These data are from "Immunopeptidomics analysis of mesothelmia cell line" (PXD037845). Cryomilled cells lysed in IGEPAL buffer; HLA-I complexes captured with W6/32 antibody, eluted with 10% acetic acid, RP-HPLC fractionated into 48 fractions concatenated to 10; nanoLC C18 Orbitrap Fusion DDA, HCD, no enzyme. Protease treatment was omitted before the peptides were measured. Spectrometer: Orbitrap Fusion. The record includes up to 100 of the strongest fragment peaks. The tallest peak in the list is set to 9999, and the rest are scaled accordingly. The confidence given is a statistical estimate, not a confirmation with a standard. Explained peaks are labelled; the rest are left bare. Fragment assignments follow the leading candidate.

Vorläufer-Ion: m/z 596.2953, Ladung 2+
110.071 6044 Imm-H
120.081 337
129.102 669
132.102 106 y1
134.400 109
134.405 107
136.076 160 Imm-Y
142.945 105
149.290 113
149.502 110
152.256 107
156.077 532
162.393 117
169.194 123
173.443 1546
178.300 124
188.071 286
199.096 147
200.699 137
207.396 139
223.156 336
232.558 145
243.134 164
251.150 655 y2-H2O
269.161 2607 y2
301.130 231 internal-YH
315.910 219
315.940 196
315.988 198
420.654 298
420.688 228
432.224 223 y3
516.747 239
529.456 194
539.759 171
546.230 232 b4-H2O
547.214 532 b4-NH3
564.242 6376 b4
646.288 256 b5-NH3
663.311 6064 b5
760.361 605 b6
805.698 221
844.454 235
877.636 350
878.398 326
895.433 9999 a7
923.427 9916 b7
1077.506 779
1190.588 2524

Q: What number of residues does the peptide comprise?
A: Length: 9 residues.

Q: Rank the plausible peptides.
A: REYDVPYHI
Match confidence: 0.99

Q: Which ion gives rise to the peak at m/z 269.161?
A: The signal at m/z 269.161 is annotated y2: the last 2 residues (HI), charge 1+.

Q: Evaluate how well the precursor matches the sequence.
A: Using the theoretical m/z of 596.2933, one obtains an error of +3.4 ppm.